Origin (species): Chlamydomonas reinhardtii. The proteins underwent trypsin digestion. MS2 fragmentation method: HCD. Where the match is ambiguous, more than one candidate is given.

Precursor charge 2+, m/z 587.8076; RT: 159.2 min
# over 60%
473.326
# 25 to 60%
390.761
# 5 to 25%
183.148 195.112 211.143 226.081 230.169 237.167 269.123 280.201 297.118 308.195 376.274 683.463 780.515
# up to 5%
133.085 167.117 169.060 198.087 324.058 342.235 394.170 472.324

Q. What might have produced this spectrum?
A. [+42.0106]-S[+79.9663]GGAPPIPK[+229.1629]
ID confidence: almost certain, 99%

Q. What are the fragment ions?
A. int PP-CO (167.117); b2-H3PO4 (169.060); int PI-CO (183.148); int PP (195.112); int PI (211.143); b3-H3PO4 (226.081); whole tag (230.169); b4-H3PO4 (297.118); int PPI (308.195); b3 (324.058); y4²⁺ (342.235); y1 (376.274); y5²⁺ (390.761); b5-H3PO4 (394.170); y2 (473.326); y4 (683.463); y5 (780.515)

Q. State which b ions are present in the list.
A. b3.

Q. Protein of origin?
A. RIB72 protein (CHLRE_02g091700v5, Q8LKK4), residues 2 to 10.

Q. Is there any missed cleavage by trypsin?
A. There are none.